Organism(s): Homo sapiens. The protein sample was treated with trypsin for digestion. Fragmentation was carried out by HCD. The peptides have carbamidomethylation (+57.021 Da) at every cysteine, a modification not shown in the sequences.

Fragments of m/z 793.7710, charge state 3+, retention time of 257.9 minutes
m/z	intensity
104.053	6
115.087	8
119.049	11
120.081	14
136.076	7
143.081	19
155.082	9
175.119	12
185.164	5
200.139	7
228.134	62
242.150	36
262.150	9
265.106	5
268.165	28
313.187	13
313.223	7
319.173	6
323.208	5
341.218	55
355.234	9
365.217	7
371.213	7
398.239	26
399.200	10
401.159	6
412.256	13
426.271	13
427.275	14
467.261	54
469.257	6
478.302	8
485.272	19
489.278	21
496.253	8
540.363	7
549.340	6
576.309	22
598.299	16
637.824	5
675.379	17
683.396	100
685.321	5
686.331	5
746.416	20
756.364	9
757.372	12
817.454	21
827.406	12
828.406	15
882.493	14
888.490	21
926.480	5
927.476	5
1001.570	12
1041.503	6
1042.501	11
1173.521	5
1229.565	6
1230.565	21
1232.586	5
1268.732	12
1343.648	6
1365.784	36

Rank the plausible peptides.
{"(carb)-ALLGSMPGLMPPGLLAAAVSGLGSR": "99%"}

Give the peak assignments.
- Imm-M, 104.053
- int AA-CO, 115.087
- int AA, 143.081
- int PG, 155.082
- y1, 175.119
- a2, 200.139
- b2, 228.134
- int AAV, 242.150
- y2, 262.150
- int PGL, 268.165
- int AAAV, 313.187
- a3, 313.223
- y3, 319.173
- b3-H2O, 323.208
- b3, 341.218
- int GLLA, 355.234
- int PPGL, 365.217
- b4, 398.239
- b5-H2O, 467.261
- int PPGLL, 478.302
- b5, 485.272
- y5, 489.278
- int PPGLLA, 549.340
- y6, 576.309
- b6-H2O, 598.299
- y7, 675.379
- y15^2, 683.396
- y8, 746.416
- y9, 817.454
- y19^2, 882.493
- y10, 888.490
- y11, 1001.570
- y14, 1268.732
- y15, 1365.784

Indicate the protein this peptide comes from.
Interferon regulatory factor 2-binding protein 1 (IRF2BP1, Q8IU81), residues 153 to 177.

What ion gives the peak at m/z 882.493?
The peak at m/z 882.493 is the ion y19^2, which here means the last 19 residues (PGLMPPGLLAAAVSGLGSR), charge 2+.

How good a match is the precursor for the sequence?
Calc. m/z 793.7677, error +4.1 ppm.